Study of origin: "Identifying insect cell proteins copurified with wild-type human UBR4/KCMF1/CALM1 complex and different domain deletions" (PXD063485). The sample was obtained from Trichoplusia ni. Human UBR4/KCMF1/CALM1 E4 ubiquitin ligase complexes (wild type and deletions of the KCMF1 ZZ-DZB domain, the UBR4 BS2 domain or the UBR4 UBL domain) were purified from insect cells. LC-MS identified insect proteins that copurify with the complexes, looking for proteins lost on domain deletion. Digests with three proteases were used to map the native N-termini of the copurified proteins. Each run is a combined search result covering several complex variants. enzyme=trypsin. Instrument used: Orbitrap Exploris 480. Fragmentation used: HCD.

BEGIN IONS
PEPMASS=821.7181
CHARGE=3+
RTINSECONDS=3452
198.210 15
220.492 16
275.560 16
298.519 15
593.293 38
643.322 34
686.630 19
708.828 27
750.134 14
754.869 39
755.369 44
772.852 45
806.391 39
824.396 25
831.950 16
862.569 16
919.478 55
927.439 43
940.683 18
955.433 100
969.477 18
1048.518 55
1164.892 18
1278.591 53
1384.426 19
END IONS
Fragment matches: {"643.322": "y5", "806.391": "y6", "919.478": "y7", "1048.518": "y8", "593.293": "y9 2+", "754.869": "y12 2+", "824.396": "b7", "955.433": "b8", "1278.591": "b11", "772.852": "b13 2+", "927.439": "a8", "755.369": "y12 2+ isotope"}
Best match: C[Pyro-carbamidomethyl]LWRPGAMPPEHELYYGFTR (prob. 0.35)
Precursor neutral mass: 2462.132 Da